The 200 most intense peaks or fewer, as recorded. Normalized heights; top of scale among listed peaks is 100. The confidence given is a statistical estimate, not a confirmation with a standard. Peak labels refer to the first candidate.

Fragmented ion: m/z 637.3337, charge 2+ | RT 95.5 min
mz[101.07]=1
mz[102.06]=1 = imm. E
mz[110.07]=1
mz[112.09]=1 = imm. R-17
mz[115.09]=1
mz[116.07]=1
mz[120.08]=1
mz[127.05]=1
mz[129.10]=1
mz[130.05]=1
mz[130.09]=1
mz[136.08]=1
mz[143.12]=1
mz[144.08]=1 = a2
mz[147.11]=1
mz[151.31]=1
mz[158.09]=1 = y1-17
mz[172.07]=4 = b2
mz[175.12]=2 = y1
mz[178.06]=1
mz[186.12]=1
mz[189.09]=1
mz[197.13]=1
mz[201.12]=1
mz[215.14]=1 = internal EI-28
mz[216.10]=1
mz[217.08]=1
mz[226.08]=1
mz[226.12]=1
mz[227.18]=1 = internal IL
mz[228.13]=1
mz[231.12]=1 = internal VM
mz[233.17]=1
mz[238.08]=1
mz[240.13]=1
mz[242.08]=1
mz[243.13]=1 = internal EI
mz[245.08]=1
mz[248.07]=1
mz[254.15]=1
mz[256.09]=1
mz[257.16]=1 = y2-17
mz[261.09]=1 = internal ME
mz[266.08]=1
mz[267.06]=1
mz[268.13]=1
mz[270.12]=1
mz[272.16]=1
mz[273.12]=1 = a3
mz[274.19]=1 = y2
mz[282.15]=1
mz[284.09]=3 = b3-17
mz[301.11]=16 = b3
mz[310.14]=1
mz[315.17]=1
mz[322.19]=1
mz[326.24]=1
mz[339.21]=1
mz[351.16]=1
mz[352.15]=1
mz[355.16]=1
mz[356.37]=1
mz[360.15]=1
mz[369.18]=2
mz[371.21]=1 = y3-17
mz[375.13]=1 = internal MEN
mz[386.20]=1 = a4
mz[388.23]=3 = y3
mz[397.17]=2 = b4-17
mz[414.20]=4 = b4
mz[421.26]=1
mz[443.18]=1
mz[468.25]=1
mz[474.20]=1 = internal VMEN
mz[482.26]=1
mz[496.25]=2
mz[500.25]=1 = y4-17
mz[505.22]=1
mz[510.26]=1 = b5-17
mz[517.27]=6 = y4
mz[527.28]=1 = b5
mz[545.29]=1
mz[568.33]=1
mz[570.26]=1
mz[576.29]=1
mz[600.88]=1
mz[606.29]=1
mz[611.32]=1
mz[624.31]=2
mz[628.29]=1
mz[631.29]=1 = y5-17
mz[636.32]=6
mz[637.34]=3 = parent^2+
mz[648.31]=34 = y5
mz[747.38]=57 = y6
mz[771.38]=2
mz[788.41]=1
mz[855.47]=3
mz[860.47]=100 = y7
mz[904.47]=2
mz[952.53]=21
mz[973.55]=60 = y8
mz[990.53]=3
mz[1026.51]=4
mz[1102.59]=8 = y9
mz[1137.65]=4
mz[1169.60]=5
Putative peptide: NGEILVMENVR (confident, 99%)
Precursor mass error: +2.5 ppm | Explained intensity: 80% | Bonds covered: 9 of 10 | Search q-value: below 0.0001 | Protein match: Phosphoglycerate kinase (BN1205_009660, B9QI15) | Location: 114-124 | Species: Toxoplasma gondii | Measured neutral mass: 1272.653 Da | Residues the ladder does not order: N1-G2

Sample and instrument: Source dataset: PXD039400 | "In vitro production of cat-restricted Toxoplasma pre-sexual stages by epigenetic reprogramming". Organisms in this study: Homo sapiens and Toxoplasma gondii RH. The sample: strain: RH AP2XII-1 mAID / AP2XI-2 mAID; material: infected human foreskin fibroblast cells; genotype: AP2XII-1 and AP2XI-2 conditional double knockdown (auxin-inducible degron); treatment: indole-3-acetic acid (AP2 depletion); time: 48 h; medium: DMEM with 10% fetal bovine serum. enzyme=trypsin. Acquisition was done on Q Exactive HF.